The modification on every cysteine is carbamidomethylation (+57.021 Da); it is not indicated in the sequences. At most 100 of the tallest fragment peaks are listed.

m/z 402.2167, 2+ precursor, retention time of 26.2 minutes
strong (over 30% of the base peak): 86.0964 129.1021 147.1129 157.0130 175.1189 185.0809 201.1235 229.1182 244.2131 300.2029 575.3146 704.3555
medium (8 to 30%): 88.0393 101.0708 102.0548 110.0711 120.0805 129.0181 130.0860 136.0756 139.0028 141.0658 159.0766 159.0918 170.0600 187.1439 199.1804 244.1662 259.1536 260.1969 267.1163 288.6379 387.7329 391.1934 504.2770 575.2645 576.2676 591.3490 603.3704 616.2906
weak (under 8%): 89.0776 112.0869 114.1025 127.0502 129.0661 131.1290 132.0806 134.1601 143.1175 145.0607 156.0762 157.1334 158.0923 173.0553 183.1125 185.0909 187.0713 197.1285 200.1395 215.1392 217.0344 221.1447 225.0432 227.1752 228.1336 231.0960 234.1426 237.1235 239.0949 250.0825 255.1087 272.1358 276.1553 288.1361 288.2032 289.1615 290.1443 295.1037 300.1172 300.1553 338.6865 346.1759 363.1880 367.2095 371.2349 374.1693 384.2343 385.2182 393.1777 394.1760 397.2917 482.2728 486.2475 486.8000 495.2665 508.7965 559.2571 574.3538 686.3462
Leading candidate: VEAITDR
Chance of being right: 0.99
PTMs: none | Chemical formula: C33H58N10O13 | Monoisotopic mass: 802.4185 Da | Bonds covered: 6 of 6 | From protein: PRA1 family protein (EHI_011900, C4LTI4) | Organism: Entamoeba histolytica | Measured neutral mass: 802.419 Da
Peak annotations: 86.0964 is immonium L/I, 88.0393 is immonium D, 102.0548 is immonium E, 112.0869 is immonium R-17, 158.0923 is y_1-17, 175.1189 is y_1, 201.1235 is a_2, 229.1182 is b_2, 272.1358 is y_2-18, 290.1443 is y_2, 300.1553 is b_3, 374.1693 is y_3-17, 391.1934 is y_3, 504.2770 is y_4, 575.3146 is y_5, 686.3462 is y_6-18, 704.3555 is y_6

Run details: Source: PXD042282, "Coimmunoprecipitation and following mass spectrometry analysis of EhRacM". Derived from Entamoeba histolytica HM-1:IMSS. Digestion protease: trypsin. The measurements were made on Orbitrap Fusion Lumos.